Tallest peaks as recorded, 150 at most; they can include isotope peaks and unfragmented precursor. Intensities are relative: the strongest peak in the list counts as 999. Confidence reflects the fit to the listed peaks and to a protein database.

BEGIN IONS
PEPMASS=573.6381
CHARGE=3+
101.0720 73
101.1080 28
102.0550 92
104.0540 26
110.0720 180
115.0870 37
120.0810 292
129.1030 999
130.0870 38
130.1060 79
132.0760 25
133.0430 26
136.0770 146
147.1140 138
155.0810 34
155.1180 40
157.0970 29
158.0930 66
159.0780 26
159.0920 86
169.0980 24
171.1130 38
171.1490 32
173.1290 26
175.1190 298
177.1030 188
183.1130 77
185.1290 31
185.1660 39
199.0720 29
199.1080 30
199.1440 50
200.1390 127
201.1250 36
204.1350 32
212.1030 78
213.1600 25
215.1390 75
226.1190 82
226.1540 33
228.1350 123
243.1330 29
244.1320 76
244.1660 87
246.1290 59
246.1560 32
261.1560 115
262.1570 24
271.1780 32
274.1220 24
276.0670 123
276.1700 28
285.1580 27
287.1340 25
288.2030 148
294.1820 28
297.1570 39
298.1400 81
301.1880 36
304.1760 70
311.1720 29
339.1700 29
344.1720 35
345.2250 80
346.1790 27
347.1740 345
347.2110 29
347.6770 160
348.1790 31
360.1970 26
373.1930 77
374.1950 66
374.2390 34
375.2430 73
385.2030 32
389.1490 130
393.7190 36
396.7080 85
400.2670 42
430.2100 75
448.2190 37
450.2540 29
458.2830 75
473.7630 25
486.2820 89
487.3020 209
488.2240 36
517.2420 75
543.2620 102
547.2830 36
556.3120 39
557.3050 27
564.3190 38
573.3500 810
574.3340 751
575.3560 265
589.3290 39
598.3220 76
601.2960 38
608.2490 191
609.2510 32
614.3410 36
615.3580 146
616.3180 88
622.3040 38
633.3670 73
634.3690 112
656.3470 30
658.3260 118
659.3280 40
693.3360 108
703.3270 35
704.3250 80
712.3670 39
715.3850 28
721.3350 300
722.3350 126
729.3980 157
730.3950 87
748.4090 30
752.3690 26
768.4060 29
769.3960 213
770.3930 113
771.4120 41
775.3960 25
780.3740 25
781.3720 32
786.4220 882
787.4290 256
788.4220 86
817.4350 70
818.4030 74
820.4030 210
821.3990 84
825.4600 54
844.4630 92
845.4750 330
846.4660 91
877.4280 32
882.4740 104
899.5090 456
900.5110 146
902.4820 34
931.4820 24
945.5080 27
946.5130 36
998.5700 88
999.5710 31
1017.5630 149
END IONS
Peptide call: GFKDC[Carbamidomethyl]LVIGNQSRPK
Conf.: 99%
Modified residues: carbamidomethylation on C5
Molecular formula: C74H123N23O22S
Theoretical neutral mass: 1717.8934 Da
Mass error: -0.5 ppm
Backbone bonds with an ion: 11 of 14
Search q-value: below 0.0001
Taxon: Neurospora crassa
Observed mass: 1717.892 Da
Fragment annotation:
y1-H2O	129.1030
y7	786.4220
y8	899.5090
b6	721.3350
immonium F	120.0810
y7 isotope	787.4290
y7-NH3	769.3960
b7	820.4030
y4	487.3020
b5	608.2490
a2	177.1030
y6	729.3980
y5	615.3580
y8 isotope	900.5110
y1	147.1140
internal-DC[Carbamidomethyl]L	389.1490
b6 isotope	722.3350
y7-NH3 isotope	770.3930
a6	693.3360
y8-NH3	882.4740
y9	998.5700
y6 isotope	730.3950
y2	244.1660
b7 isotope	821.3990
y1-H2O isotope	130.1060
internal-C[Carbamidomethyl]LV	373.1930
b4-H2O	430.2100
internal-KDC[Carbamidomethyl]L	517.2420
immonium Q	101.0720
b3-H2O 2+	158.0930
y3	400.2670
y6-NH3	712.3670
y1-NH3	130.0870
b4	448.2190
y7 2+	393.7190
b6-H2O	703.3270
y2-H2O	226.1540
y7-NH3 2+	385.2030
b5 isotope	609.2510
y9 isotope	999.5710
y8 2+	450.2540
y7-H2O	768.4060
immonium K	101.1080
internal-IGN	285.1580
immonium C(cam)	133.0430

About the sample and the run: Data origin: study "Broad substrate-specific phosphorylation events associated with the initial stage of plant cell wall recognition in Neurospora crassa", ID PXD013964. Derived from Neurospora crassa. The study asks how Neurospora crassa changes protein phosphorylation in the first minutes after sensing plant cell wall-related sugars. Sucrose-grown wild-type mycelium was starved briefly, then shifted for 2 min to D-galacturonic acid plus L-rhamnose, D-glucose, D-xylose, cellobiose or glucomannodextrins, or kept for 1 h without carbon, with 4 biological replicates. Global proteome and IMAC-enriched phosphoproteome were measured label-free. Sample details: strain: FGSC 2489; genotype: wild type; medium: Vogel's salts, pre-grown on 2% sucrose; treatment: D-xylose; dose: 2 mM; time: 2 minute. The digestion used trypsin. Spectra were acquired on Q Exactive.